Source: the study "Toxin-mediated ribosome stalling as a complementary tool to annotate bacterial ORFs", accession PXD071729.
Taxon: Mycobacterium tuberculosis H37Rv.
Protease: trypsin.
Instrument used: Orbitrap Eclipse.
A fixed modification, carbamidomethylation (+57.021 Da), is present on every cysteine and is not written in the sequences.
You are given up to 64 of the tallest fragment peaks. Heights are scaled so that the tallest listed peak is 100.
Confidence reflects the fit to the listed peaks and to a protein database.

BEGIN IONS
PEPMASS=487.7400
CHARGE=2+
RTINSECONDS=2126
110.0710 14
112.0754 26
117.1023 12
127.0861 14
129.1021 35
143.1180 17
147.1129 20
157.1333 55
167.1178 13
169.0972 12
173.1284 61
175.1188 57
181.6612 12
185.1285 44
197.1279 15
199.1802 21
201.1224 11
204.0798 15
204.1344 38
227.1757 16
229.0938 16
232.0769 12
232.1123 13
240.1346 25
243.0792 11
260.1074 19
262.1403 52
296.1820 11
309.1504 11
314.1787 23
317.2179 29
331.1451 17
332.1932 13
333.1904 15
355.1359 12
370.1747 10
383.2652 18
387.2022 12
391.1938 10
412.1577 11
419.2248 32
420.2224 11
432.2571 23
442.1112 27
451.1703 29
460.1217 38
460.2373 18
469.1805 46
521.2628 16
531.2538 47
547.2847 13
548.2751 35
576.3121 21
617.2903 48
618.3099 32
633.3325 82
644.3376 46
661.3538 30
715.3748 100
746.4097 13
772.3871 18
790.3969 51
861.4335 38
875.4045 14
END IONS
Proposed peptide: VCALGSPDR
Confidence: 99%
Chemical formula: C39H67N13O14S | Precursor error: +0.3 ppm | Matched intensity: 20% | Protein's organism: Mycobacterium tuberculosis
Peaks accounted for:
| m/z | ion |
|---|---|
| 175.1188 | y(1) |
| 387.2022 | y(3) |
| 531.2538 | y(5) |
| 644.3376 | y(6) |
| 715.3748 | y(7) |
| 875.4045 | y(8) |
| 260.1074 | b(2) |
| 331.1451 | b(3) |
| 370.1747 | y(3)-17 |
| 232.1123 | a(2) |
Probably co-isolated: LAELESQGK [z=2] - y(1) 147.1129, b(2) 185.1285, y(2) 204.1344, y(3) 332.1932, y(4) 419.2248, y(6) 661.3538, y(7) 790.3969, y(8) 861.4335